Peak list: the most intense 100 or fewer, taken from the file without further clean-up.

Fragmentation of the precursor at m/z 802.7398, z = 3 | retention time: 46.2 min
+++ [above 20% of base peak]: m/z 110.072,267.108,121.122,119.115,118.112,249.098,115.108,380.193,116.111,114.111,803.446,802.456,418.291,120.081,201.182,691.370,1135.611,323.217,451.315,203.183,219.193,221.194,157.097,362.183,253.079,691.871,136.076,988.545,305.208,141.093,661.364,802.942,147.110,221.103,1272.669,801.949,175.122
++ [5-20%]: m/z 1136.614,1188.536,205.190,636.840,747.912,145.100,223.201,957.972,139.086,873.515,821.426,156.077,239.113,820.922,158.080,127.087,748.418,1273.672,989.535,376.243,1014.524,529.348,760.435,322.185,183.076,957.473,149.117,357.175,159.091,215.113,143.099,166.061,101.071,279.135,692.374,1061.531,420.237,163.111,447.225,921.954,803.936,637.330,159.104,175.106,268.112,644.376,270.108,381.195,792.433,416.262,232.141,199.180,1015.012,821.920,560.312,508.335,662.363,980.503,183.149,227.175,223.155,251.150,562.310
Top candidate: EHIIASDGPDVHFDLVTLSAGGR
How sure: 0.99
Monoisotopic mass: 2405.1975 Da; Intensity explained: 53%; Backbone bonds with an ion: 15 of 22; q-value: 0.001; Protein: VCBS repeat-containing protein (C7M84_000902, A0A423TV81); Location: 168-190; Taxon: Penaeus vannamei; Measured neutral mass: 2405.198 Da
Identified fragments: y1 = 175.122 | y2 = 232.141 | y6 = 560.312 | y7 = 661.364 | y8 = 760.435 | y9 = 873.515 | y10 = 988.545 | y11 = 1135.611 | y12 = 1272.669 | y12²⁺ = 636.840 | y16²⁺ = 820.922 | y18²⁺ = 921.954 | y19²⁺ = 957.473 | b2 = 267.108 | b3 = 380.193 | b18²⁺ = 980.503 | y2-NH3 = 215.113 | y7-H2O²⁺ = 322.185 | b2-H2O = 249.098 | b3-H2O = 362.183 | b19-H2O²⁺ = 1015.012 | a2 = 239.113 | internal II-CO = 199.180 | internal HI-CO = 223.155 | internal II = 227.175 | internal HI = 251.150 | internal DGP = 270.108 | Imm-H = 110.072 | tag reporter = 114.111 | tag reporter = 115.108 | tag reporter = 116.111 | tag reporter = 118.112 | tag reporter = 119.115 | tag reporter = 121.122 | b2 iso1 = 268.112 | b3 iso1 = 381.195 | y7 iso1 = 662.363 | y16²⁺ iso1 = 821.426 | y16²⁺ iso2 = 821.920 | y19²⁺ iso1 = 957.972 | y11 iso1 = 1136.614 | y12 iso1 = 1273.672

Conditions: Biological source: Penaeus vannamei. Conditions of this sample: material: hepatopancreas; treatment: white spot syndrome virus infection; time: 12 h post infection. The peptides result from digestion with trypsin. The mass spectrometer was Q Exactive HF.